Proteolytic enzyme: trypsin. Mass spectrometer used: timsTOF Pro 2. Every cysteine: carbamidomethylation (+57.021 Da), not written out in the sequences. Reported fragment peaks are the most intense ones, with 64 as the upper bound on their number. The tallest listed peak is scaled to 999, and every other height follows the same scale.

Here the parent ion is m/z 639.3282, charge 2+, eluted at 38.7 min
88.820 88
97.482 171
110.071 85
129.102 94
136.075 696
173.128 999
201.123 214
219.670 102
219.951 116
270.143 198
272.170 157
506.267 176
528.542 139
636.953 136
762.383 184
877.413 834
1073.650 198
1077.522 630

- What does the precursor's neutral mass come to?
  1276.642 Da, the result of (m/z minus 1.00728) times 2.

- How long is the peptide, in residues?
  Peptide length = 11 residues.

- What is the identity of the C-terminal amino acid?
  It is arginine (R).

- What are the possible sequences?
  SISIDQQYAPR
Probability: 99%
Also possible: none

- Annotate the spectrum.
  y2 +PR at 272.170, y4 +YA at 506.267, y6 +QQ at 762.383, y7 +D at 877.413, y9 +SI at 1077.522, b2 +SI at 201.123, b3-H2O at 270.143, a2 at 173.128, immonium Y at 136.075